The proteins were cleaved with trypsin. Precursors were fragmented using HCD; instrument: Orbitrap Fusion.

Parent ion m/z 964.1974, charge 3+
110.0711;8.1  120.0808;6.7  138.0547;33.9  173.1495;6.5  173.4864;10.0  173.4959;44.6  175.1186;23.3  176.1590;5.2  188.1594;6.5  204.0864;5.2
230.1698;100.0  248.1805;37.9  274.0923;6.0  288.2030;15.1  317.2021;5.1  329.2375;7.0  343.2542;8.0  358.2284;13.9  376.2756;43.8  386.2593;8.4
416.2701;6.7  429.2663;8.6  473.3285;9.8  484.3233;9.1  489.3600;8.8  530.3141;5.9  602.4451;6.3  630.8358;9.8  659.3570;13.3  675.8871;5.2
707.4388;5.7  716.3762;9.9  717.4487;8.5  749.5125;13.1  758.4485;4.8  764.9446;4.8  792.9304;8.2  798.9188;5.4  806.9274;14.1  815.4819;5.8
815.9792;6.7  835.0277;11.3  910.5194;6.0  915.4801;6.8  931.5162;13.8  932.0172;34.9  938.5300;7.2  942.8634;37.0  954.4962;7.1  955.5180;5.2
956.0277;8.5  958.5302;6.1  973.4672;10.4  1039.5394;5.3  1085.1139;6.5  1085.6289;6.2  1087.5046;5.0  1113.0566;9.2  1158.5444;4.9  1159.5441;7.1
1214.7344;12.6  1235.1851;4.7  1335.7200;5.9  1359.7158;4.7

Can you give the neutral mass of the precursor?
2889.570 Da, the result of (m/z minus 1.00728) times 3.

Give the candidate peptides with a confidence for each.
[+229.1629]-QATEGPC[+57.0215]NAPK[+229.1629]PGM[+15.9949]LDFILK[+229.1629] (high, 99%)

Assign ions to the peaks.
120.08 (Imm-F), 230.17 (cleaved tag), 358.23 (b1), 376.28 (y1), 429.27 (b2), 489.36 (y2), 530.31 (b3), 602.45 (y3), 659.36 (b4), 716.38 (b5), 749.51 (y4), 806.93 (b11++), 942.86 (prec-CH4SO+++), 958.53 (prec-NH3+++), 973.47 (b7), 1087.50 (b8), 1158.54 (b9), 1214.73 (y9-CH4SO)

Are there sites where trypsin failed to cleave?
Missed cleavages: none.